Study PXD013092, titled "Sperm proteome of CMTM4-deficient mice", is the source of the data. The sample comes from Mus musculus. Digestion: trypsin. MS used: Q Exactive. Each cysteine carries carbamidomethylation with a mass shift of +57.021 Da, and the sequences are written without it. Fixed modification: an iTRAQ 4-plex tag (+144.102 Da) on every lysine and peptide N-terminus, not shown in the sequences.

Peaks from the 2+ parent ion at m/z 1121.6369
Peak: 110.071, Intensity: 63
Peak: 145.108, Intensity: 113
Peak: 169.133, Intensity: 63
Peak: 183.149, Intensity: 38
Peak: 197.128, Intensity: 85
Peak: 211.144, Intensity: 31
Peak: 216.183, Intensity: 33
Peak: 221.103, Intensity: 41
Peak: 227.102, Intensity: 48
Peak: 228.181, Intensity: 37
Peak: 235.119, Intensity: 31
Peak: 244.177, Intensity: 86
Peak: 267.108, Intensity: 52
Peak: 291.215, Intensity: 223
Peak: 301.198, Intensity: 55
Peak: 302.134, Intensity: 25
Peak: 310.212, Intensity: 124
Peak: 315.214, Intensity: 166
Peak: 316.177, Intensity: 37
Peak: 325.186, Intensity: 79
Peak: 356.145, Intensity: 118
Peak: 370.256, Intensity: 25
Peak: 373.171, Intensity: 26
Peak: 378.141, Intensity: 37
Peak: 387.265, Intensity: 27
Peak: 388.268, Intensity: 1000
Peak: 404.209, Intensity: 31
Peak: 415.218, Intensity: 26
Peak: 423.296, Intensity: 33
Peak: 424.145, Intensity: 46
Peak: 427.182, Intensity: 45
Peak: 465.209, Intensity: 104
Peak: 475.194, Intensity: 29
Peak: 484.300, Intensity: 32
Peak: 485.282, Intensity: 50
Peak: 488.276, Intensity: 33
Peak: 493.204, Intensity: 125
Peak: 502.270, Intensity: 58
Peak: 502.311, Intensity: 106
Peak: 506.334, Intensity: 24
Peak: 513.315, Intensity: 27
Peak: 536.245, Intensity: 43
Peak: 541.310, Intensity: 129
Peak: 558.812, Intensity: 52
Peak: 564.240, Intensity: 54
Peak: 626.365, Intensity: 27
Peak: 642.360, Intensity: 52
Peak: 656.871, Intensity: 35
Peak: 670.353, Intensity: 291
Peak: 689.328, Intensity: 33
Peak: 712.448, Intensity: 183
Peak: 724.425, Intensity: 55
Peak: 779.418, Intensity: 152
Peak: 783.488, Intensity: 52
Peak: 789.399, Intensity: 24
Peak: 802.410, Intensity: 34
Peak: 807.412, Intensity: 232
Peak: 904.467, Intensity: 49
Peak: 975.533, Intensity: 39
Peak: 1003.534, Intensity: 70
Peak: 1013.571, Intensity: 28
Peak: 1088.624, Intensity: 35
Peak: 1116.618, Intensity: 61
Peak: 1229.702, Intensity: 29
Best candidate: VAPEEHPVLLTEAPLNPK
Est. probability: 99%
Modifications: only the fixed ones | Monoisotopic mass: 2241.2613 Da | Precursor error: -0.9 ppm | Matched intensity: 85% | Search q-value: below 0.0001 | Neutral mass: 2241.259 Da | Order not fixed by the main ion series: P3-E4, T11-E12, P14-L15
Marked peaks:
110.07	H immonium
145.11	cleaved tag
169.13	int PV-CO
183.15	int PL-CO
197.13	int PV
211.14	int PL
216.18	a1
227.10	int PE
235.12	int HP
244.18	b1
267.11	int EH
291.22	y1
302.13	int TEA
310.21	int PVL
315.21	b2
325.19	int PLN
356.15	int PEE
370.26	y2-H2O
388.27	y2
415.22	int LTEA
423.30	int PVLL
427.18	int APEE
484.30	y3-H2O
485.28	y3-NH3
493.20	int PEEH
502.31	y3
513.32	a4
541.31	b4
558.81	b9 2+
642.36	a5
656.87	b11-H2O 2+
670.35	b5
689.33	int PEEHPV
712.45	y5
779.42	a6
783.49	y6
789.40	b6-H2O
807.41	b6
904.47	b7
975.53	a8
1003.53	b8
1013.57	y8
1088.62	a9
1116.62	b9
1229.70	b10